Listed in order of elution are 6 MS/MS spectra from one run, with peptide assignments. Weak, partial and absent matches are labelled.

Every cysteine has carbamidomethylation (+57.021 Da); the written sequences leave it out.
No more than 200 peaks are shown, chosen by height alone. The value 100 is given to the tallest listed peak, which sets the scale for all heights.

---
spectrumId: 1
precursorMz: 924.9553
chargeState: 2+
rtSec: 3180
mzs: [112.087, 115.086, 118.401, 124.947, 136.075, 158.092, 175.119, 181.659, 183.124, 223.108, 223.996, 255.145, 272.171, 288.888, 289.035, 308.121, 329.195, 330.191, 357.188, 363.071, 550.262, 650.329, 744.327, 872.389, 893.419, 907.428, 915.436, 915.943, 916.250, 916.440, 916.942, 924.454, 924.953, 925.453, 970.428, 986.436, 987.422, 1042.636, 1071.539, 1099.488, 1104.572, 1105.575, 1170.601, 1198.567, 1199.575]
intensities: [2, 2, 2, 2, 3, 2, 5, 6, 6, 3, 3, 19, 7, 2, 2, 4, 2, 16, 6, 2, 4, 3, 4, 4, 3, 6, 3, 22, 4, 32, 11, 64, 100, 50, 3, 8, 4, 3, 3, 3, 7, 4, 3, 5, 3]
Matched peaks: y1 +R = 175.12, y2 +P = 272.17, y6 = 650.33, y11 = 1104.57, b3 +RAE = 357.19, b7 = 744.33, b9 +GA = 872.39, b10 +N = 986.44, b11^2 +L = 550.26, b12 +V = 1198.57, y1-NH3 = 158.09, y2-NH3 = 255.15, a3 = 329.20, prec-H2O^2 = 915.44, prec-NH3^2 = 915.94, prec^2 = 924.45, imm R-NH3 = 112.09, imm Y = 136.08, prec-NH3^2 M+1 = 916.44, prec-NH3^2 M+2 = 916.94, prec^2 M+1 = 924.95, prec^2 M+2 = 925.45, y11 M+1 = 1105.58, b12 M+1 = 1199.58
Peptide: RAENGSEGANLVSYGAPR isolated at M+1 (prob. 90%)
Matched intensity: 82%; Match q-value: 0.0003

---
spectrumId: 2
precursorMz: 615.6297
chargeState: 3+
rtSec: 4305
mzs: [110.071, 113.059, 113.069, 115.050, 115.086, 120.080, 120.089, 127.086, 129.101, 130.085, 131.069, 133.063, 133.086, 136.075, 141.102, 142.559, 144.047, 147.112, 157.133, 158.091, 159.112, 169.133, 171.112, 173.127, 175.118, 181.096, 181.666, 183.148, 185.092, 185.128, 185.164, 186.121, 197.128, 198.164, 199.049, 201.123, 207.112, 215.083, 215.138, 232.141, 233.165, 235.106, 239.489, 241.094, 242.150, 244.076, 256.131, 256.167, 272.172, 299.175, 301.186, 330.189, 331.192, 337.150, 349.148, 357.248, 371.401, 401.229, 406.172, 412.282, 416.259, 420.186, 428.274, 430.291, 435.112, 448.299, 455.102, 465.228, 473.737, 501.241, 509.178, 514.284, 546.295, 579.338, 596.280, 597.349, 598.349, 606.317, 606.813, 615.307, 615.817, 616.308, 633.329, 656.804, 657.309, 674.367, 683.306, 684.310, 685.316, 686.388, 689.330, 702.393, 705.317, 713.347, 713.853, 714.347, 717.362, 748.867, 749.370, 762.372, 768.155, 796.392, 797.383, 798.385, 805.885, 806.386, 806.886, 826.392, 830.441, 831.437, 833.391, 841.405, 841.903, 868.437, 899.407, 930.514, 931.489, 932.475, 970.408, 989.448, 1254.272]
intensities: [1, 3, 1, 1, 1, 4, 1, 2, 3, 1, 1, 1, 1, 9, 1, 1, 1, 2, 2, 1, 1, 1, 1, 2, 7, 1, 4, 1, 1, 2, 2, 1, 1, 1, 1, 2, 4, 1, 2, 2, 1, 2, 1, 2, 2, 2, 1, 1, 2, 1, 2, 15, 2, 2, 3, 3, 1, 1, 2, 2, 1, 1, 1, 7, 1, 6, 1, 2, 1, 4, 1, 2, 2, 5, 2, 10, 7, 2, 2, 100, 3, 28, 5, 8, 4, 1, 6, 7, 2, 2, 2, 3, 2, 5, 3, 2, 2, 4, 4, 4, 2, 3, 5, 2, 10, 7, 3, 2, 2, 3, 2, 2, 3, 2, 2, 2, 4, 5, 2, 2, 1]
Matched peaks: y1 +R = 175.12, y2 +G = 232.14, y5 +SVQ = 546.30, y6 +S = 633.33, y7 +E = 762.37, y13^2 = 656.80, y14^2 +I = 713.35, y15^2 +A = 748.87, y16^2 +N = 805.89, y17^2 +A = 841.41, b2 +YA = 235.11, b3 +N = 349.15, b4 +A = 420.19, y1-NH3 = 158.09, y16-NH3^2 = 797.38, a2 = 207.11, AIG internal = 242.15, imm Y = 136.08, y13^2 M+1 = 657.31, y14^2 M+1 = 713.85, y15^2 M+1 = 749.37, y16^2 M+1 = 806.39, y16^2 M+2 = 806.89, y17^2 M+1 = 841.90
Peptide: YANAIGSAELAESSVQGR, carrying a sodium ion in place of a proton (+21.982 Da) at an undetermined site (prob. 90%)

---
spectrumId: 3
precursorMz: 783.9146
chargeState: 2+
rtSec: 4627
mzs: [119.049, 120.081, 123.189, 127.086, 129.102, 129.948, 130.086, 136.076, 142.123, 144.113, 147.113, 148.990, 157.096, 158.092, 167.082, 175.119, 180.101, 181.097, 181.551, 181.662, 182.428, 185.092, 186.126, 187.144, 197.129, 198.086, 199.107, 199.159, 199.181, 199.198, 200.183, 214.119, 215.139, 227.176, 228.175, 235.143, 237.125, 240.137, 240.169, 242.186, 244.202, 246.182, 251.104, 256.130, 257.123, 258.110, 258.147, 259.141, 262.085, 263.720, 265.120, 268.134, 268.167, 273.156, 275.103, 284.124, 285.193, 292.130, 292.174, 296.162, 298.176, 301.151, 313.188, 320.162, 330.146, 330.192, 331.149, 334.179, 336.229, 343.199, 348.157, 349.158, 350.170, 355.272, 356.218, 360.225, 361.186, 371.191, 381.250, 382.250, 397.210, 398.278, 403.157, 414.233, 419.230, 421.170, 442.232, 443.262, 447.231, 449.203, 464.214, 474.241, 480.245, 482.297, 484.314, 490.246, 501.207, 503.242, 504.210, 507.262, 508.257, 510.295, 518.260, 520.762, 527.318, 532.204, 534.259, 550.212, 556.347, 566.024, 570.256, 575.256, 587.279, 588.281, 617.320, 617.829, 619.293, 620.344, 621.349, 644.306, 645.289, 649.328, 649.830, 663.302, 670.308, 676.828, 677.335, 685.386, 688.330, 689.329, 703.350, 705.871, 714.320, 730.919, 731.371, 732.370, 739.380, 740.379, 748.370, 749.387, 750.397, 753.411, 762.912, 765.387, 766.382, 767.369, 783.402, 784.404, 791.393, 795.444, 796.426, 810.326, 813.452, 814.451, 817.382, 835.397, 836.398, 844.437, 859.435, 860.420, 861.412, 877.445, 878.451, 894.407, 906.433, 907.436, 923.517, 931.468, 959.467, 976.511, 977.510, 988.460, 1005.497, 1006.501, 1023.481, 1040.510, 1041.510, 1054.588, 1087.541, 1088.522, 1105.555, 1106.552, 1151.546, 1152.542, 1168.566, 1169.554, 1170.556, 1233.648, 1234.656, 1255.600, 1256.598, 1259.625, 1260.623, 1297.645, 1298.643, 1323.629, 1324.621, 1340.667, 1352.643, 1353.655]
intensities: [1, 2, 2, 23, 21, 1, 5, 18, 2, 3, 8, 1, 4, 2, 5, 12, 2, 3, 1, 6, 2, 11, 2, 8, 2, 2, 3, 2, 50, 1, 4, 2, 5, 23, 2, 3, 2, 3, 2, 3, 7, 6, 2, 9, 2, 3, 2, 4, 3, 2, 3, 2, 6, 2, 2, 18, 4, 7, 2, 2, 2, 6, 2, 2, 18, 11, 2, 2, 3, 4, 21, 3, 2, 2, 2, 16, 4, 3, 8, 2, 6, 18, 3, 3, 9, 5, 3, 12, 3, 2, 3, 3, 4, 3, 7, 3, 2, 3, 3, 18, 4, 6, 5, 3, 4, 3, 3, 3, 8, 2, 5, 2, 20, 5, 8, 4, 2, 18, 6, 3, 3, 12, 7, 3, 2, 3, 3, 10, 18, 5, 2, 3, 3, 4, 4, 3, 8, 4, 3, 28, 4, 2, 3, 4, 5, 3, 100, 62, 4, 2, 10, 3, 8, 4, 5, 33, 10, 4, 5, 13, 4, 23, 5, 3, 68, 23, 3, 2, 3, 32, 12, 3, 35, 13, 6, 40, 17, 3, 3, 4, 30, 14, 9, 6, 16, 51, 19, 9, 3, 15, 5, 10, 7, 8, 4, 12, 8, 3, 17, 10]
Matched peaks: no assignments
Peptide: unassigned

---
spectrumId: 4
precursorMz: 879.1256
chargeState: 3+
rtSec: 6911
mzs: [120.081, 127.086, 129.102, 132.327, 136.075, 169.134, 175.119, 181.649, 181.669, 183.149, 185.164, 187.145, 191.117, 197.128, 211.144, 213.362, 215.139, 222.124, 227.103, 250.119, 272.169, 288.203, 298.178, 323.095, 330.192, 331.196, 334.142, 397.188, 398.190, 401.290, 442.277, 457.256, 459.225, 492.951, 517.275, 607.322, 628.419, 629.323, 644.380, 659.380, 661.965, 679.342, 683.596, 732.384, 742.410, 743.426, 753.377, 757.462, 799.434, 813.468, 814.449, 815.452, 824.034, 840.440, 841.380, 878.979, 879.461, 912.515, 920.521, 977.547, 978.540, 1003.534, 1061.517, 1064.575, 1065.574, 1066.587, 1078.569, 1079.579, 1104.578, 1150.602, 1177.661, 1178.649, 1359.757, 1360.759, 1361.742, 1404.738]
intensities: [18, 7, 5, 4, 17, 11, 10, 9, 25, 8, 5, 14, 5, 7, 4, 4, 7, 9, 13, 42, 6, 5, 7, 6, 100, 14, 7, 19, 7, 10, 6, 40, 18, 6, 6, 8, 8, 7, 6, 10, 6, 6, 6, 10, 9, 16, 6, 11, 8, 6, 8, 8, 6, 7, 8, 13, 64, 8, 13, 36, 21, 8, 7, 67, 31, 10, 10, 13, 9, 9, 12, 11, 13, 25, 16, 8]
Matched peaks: y1 +R = 175.12, y2 +I = 288.20, y3 +I = 401.29, y5 +NI = 628.42, y6 +E = 757.46, y7 +Y = 920.52, y8 +G = 977.55, y9 +S = 1064.58, y10 +I = 1177.66, y18^2 = 1003.53, b6 = 629.32, b7 +L = 742.41, b8 +G = 799.43, b9 +I = 912.52, PVFD internal = 459.23, imm F = 120.08, imm Y = 136.08, y9 M+1 = 1065.57
Peptide: VAPVFDLGIGM[Oxidation]DPEISGYENIIIR isolated at M+1 (prob. 99%)
Matched intensity: 28%; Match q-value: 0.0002

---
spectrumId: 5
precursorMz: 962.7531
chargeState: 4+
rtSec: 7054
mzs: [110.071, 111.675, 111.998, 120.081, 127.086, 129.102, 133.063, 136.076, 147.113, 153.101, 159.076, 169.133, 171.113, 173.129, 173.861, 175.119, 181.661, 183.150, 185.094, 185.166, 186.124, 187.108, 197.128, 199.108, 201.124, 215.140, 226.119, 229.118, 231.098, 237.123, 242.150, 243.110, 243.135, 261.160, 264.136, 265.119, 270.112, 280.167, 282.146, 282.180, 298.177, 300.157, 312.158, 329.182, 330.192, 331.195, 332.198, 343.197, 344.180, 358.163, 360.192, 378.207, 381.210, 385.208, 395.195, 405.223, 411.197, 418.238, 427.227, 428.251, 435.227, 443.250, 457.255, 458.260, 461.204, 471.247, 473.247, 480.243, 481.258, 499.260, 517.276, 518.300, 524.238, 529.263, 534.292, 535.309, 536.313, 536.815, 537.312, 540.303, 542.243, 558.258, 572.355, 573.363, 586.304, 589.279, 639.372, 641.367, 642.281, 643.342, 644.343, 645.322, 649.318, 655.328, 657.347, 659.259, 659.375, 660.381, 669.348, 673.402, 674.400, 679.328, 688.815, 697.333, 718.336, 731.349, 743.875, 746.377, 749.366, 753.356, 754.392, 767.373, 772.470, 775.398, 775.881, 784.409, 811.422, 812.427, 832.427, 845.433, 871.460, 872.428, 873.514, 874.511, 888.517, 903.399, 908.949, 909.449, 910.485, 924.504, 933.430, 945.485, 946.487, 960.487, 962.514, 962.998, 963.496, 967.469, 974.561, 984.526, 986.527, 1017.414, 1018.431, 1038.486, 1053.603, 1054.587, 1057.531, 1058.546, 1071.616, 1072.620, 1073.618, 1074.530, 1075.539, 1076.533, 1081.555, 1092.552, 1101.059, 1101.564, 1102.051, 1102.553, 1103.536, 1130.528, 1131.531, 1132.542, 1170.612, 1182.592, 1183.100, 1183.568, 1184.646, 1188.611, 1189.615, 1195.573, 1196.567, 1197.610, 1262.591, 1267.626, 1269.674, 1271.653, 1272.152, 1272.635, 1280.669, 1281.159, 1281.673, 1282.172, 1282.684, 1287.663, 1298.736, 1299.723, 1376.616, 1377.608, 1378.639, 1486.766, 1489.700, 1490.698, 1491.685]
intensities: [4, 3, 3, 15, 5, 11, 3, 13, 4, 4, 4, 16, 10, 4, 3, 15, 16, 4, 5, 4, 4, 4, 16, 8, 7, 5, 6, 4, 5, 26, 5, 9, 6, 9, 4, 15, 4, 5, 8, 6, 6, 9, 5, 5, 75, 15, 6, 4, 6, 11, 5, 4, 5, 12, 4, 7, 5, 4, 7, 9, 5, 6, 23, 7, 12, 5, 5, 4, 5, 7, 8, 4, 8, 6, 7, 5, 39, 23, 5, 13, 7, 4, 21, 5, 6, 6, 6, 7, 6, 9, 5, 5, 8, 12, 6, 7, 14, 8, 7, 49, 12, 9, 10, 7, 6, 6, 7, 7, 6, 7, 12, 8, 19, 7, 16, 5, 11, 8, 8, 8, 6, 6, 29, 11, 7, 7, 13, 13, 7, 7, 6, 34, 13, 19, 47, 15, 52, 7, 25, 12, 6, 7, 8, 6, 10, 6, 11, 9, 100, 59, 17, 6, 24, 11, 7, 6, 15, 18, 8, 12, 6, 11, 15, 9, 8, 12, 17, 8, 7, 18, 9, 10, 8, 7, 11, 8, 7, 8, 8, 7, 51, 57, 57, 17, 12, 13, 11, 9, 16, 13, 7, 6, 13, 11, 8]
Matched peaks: y1 +R = 175.12, y5 = 572.36, y6 +T = 673.40, y7 +V = 772.47, y8 +T = 873.51, y9 +T = 974.56, y10 +P = 1071.62, y10^2 = 536.31, y13 +GGI = 1298.74, y20^2 = 1101.06, y21^2 +Y = 1182.59, y23^2 +PV = 1280.67, b2 +TY = 265.12, b3 +L = 378.21, b4 +G = 435.23, b5 +V = 534.29, b6 +D = 649.32, b7 +P = 746.38, b8 +V = 845.43, b10 +TE = 1075.54, b11 +L = 1188.61, b12 +V = 1287.66, y8-H2O^2 = 428.25, y10-H2O = 1053.60, y10-NH3 = 1054.59, y13-NH3^2 = 641.37, y20-NH3^2 = 1092.55, y23-H2O^2 = 1271.65, b3-H2O = 360.19, b10-H2O = 1057.53, b11-H2O = 1170.61, b12-H2O = 1269.67, a2 = 237.12, TG internal = 159.08, PV-CO internal = 169.13, LG internal = 171.11, VT-CO internal = 173.13, PV internal = 197.13, PT internal = 199.11, VT internal = 201.12, EL-CO internal = 215.14, TE internal = 231.10, EL internal = 243.14, PVT-H2O internal = 280.17, PTT-H2O internal = 282.15, PVT internal = 298.18, PTT internal = 300.16, VDP internal = 312.16, TEL internal = 344.18, LGVD internal = 385.21, VTEL internal = 443.25, PVTEL internal = 540.30, PVTELV internal = 639.37, PTCHY internal = 659.26, imm H = 110.07, imm Y = 136.08, y10^2 M+1 = 536.82, y10^2 M+2 = 537.31, y5 M+1 = 573.36, y6 M+1 = 674.40, y8 M+1 = 874.51, y10 M+1 = 1072.62, y10 M+2 = 1073.62, y20^2 M+1 = 1101.56, y21^2 M+1 = 1183.10, b11 M+1 = 1189.62, y23-H2O^2 M+1 = 1272.15
Peptide: TYLGVDPVTELVPVYPTCHYLMGGIPTTVTGQVLR isolated at M+1 (prob. 99%)
Matched intensity: 43%; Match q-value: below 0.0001

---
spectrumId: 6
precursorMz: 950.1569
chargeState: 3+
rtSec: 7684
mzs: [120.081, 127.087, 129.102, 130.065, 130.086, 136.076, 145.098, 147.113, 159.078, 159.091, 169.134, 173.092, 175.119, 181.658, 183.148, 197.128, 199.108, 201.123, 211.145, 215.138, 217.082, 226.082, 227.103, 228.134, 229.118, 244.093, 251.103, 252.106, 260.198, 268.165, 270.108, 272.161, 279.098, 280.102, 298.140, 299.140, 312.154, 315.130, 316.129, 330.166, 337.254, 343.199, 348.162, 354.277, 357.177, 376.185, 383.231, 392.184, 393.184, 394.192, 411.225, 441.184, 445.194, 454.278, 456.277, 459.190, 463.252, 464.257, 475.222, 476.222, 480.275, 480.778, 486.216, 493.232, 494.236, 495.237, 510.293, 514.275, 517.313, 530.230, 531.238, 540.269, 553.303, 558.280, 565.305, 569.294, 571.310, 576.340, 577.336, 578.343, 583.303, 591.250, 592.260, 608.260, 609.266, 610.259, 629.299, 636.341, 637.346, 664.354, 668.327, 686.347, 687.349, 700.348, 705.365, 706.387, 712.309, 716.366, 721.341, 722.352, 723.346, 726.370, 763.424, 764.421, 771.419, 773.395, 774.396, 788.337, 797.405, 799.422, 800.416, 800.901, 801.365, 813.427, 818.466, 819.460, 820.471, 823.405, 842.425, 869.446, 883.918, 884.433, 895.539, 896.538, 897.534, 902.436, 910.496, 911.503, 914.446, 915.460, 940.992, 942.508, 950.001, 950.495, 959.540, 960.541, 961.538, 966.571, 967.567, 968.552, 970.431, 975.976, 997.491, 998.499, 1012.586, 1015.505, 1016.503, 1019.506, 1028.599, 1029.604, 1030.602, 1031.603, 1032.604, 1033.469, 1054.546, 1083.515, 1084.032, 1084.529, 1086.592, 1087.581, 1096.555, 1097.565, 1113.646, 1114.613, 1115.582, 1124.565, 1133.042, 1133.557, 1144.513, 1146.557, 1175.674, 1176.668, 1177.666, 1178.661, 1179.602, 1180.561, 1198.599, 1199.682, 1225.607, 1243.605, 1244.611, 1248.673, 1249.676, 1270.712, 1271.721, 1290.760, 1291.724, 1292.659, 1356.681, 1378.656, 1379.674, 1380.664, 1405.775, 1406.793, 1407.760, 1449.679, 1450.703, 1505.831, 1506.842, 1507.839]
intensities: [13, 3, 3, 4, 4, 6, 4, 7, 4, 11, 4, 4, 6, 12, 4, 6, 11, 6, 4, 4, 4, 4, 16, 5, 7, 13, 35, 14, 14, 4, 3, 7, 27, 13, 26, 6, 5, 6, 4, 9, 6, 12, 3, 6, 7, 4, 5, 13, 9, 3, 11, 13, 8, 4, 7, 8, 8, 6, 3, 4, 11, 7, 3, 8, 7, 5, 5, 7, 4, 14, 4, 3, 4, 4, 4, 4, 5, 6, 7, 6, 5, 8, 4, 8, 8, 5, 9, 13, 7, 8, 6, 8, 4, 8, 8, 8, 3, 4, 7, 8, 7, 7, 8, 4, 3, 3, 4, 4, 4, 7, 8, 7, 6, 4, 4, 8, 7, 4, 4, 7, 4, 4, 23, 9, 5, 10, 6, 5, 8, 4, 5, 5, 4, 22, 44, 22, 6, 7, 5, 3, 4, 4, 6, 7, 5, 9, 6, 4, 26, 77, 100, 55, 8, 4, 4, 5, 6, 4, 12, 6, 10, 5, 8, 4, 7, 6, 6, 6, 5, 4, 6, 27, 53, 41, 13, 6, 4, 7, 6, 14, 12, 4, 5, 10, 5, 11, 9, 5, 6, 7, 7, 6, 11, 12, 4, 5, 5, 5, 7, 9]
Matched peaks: y1 +K = 147.11, y2 +L = 260.20, y4 +AW = 517.31, y5 +M[Oxidation] = 664.35, y6 +V = 763.42, y8 +PV = 959.54, y8^2 = 480.28, y10 +FA = 1177.67, y11 +A = 1248.67, b2 +TG = 159.08, b3 +L = 272.16, b4 +A = 343.20, b5 +I = 456.28, b6 +D = 571.31, b7 +D = 686.35, b8 +I = 799.42, b9 +D = 914.45, b10 +T = 1015.51, b12 +VE = 1243.61, b13 +I = 1356.68, y1-H2O = 129.10, y1-NH3 = 130.09, y8-CH4SO = 895.54, y8-NH3 = 942.51, y10-CH4SO = 1113.65, b6-H2O = 553.30, b7-H2O = 668.33, b10-H2O = 997.49, b11-H2O = 1096.56, b12-H2O = 1225.61, APV internal = 268.17, IDT-H2O internal = 312.15, NEA internal = 315.13, IDT internal = 330.17, EIN internal = 357.18, DIDT internal = 445.19, PVVM[Oxidation]AW internal = 700.35, imm F = 120.08, imm W = 159.09, y8^2 M+1 = 480.78, b7 M+1 = 687.35, y6 M+1 = 764.42, y8-CH4SO M+1 = 896.54, y8-CH4SO M+2 = 897.53, y8 M+1 = 960.54, y8 M+2 = 961.54, b10-H2O M+1 = 998.50, b10 M+1 = 1016.50, b11-H2O M+1 = 1097.57, y10 M+1 = 1178.66, b12 M+1 = 1244.61, y11 M+1 = 1249.68
Peptide: TGLAIDDIDTVEINEAFAPVVM[Oxidation]AWLK isolated at M+1 (prob. 90%); TGLAIDDIDTVEINEAFAPVVMAW[Oxidation]LK isolated at M+1 (prob. 5%)
Matched intensity: 29%; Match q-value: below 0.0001

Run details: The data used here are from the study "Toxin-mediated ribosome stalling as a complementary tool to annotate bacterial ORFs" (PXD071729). The sample was taken from Mycobacterium tuberculosis H37Rv. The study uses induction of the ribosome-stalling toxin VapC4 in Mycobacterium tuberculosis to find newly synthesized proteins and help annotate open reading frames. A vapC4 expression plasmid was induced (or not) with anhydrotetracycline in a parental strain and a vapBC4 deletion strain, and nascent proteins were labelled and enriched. Digested with trypsin. Measurements were performed with Orbitrap Eclipse as the instrument.